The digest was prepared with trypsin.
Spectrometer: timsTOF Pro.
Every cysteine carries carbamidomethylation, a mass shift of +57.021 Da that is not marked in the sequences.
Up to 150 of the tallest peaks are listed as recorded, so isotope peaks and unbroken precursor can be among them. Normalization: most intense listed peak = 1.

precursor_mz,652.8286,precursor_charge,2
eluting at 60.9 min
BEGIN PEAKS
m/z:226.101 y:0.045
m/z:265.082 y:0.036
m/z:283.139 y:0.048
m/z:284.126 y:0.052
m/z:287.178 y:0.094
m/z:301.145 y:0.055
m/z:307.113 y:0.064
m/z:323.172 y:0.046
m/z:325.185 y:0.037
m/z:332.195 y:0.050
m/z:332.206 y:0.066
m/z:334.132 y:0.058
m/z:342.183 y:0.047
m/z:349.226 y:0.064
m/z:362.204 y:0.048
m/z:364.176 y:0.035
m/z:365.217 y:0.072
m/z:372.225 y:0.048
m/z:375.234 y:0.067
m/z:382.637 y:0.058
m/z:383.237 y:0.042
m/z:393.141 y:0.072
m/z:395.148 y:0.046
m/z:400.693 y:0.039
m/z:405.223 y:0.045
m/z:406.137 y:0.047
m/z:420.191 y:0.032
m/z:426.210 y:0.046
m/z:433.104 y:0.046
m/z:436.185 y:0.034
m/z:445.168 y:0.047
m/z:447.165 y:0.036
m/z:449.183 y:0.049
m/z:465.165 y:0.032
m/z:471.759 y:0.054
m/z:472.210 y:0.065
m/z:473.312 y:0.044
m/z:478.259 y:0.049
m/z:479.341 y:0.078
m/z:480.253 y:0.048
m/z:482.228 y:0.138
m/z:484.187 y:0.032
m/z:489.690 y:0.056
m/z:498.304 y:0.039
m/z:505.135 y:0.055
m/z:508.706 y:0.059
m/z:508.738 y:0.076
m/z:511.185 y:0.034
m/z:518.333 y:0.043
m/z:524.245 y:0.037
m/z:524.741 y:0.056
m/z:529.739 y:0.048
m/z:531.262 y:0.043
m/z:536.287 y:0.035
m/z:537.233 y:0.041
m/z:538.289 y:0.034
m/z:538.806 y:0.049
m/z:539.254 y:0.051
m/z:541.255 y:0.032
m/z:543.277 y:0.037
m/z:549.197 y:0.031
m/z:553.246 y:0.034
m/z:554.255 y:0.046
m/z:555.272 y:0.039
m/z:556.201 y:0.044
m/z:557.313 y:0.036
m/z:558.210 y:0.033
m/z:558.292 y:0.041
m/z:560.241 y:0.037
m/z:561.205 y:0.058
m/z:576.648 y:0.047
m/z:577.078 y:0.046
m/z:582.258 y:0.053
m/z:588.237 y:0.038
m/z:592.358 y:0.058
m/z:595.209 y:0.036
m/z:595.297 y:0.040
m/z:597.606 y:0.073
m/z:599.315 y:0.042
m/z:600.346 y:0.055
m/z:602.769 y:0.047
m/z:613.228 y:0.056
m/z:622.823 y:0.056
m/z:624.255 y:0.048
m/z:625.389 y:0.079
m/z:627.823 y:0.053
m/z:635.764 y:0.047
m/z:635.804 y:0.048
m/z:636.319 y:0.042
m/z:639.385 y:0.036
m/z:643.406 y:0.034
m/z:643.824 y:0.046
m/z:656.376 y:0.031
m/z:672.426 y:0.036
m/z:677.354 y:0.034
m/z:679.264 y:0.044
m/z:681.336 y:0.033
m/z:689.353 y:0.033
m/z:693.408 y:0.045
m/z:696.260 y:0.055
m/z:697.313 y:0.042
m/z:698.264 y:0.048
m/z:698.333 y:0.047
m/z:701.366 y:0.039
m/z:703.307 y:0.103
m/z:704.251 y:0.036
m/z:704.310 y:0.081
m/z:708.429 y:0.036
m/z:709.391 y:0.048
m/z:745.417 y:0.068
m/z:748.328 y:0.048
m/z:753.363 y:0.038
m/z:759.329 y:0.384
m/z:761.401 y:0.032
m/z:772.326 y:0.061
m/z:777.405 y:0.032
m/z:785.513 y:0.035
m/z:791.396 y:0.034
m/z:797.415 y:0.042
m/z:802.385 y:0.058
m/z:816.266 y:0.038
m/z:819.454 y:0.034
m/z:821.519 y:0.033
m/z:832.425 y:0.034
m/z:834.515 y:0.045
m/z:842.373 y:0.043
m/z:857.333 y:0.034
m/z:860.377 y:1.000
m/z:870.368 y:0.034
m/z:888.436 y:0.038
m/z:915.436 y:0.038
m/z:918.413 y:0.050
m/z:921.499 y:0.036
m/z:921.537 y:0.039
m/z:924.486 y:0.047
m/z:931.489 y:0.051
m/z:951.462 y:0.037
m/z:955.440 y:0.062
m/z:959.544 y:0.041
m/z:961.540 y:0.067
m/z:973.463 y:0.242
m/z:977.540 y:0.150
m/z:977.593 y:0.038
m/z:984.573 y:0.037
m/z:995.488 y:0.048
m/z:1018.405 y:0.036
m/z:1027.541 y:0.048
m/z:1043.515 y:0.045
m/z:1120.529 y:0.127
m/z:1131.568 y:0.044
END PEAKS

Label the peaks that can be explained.
482.228 [y(4)], 539.254 [y(5)], 759.329 [y(7)], 860.377 [y(8)], 973.463 [y(9)], 1120.529 [y(10)], 332.195 [b(3)], 1043.515 [b(10)], 842.373 [y(8)-H2O], 955.440 [y(9)-H2O], 643.824 [precursor-H2O^2+], 362.204 [int. FLT], 393.141 [int. GGYD]

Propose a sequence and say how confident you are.
ALFLTGYGGYDK
Estimated probability: 0.99

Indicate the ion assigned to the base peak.
At m/z 860.377 the ion is y(8), which denotes the last 8 residues (TGYGGYDK), charge 1+.

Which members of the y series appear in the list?
y4, y5, y7, y8, y9 and y10.

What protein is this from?
Vesicle amine transport 1 (LOC110491670, A0A8C7PG49, Oncorhynchus mykiss), residues 68 to 79 (other genes whose proteins hold it: 3).

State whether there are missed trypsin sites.
The peptide contains none.